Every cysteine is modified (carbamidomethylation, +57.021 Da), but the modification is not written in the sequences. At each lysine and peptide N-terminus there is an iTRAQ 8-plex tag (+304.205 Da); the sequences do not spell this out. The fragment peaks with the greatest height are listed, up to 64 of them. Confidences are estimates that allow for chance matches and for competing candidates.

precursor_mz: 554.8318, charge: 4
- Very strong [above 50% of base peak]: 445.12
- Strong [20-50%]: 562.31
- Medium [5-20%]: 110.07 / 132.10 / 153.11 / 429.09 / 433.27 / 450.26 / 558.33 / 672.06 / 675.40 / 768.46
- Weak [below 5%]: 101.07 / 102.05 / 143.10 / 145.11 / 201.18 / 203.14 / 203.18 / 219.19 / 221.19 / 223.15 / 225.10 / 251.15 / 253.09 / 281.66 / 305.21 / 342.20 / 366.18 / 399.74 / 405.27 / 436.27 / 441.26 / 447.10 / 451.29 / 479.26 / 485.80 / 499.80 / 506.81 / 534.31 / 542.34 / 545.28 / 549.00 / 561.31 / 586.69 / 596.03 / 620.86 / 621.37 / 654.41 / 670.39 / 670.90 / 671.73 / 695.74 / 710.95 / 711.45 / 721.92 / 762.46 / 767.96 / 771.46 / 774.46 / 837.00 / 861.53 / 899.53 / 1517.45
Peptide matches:
1. QELVTKIDHILDAL [99%]
Modifications: only the fixed ones; Formula: C86[13C]14H170N24[15N]2O29; Explained intensity: 42%; Cleavages seen: 11 of 13; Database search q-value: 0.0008; Observed mass: 2215.298 Da; Residues whose order the peaks leave open: T5-K6, L11-D12
Fragment ions: {"562.31": "b2", "672.06": "b12 3+", "433.27": "b1", "110.07": "imm H", "768.46": "b8 2+", "558.33": "b9 3+", "675.40": "b3", "132.10": "y1", "366.18": "internal IDH", "596.03": "b10 3+", "762.46": "y11-H2O 2+", "837.00": "b9 2+", "654.41": "b6 2+", "695.74": "b13 3+", "479.26": "internal IDHI", "305.21": "whole tag", "102.05": "imm E", "203.14": "y2", "774.46": "b4", "534.31": "a2", "771.46": "y11 2+", "711.45": "b7 2+ isotope", "710.95": "b7 2+", "101.07": "imm Q", "405.27": "a1", "721.92": "y10 2+", "342.20": "internal ELV", "545.28": "b2-NH3"}

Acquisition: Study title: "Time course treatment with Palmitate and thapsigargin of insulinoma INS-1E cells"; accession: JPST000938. Organism of origin: Rattus rattus. Sample conditions: material: INS-1E insulinoma cells; strain: INS-1E. Proteolysis: trypsin. The peptide ions were fragmented by HCD; the mass spectrometer was LTQ Orbitrap Velos.